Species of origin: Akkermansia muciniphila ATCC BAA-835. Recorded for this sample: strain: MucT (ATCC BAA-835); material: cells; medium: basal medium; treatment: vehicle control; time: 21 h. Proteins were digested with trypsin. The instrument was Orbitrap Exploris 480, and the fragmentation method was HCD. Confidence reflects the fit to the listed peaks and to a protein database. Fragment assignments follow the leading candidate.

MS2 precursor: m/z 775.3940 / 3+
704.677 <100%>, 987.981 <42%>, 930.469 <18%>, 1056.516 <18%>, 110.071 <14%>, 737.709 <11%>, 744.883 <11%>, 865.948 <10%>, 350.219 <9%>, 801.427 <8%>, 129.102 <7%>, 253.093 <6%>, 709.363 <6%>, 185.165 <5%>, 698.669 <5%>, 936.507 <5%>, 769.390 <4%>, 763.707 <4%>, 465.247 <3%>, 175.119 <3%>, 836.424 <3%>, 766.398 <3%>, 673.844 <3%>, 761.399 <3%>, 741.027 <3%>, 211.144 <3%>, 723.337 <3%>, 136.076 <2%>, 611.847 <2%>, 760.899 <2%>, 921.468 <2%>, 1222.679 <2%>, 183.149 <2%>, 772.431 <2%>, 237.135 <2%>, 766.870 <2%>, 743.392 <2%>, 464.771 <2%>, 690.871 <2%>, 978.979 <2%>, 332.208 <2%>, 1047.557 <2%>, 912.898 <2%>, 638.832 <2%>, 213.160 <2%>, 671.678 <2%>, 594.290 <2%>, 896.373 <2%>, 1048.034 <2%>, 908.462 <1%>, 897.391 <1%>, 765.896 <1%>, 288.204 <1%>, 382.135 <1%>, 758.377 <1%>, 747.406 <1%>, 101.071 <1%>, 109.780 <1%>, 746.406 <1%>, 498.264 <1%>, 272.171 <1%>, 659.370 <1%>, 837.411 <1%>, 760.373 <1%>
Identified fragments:
ion	m/z
y1+	175.119
y8+	772.431
y9++	464.771
y13++	673.844
y14++	709.363
y15++	744.883
y16++	801.427
y17++	865.948
y18++	930.469
y19++	987.981
y20++	1056.516
y20+++	704.677
b2+	213.160
b3+	350.219
b4+	465.247
b5+	594.290
b6+	723.337
b7+	836.424
y18-H2O++	921.468
y19-H2O++	978.979
b3-H2O+	332.208
a2+	185.165
precursor-H2O+++	769.390
internal VH	237.135
internal HD	253.093
internal HDE	382.135
imm. H	110.071
ID: LVHDEELAAAMSERGLGTPATR - confident
PTMs: none; Mass error: +0.5 ppm; Organism: Akkermansia muciniphila; Observed mass: 2323.160 Da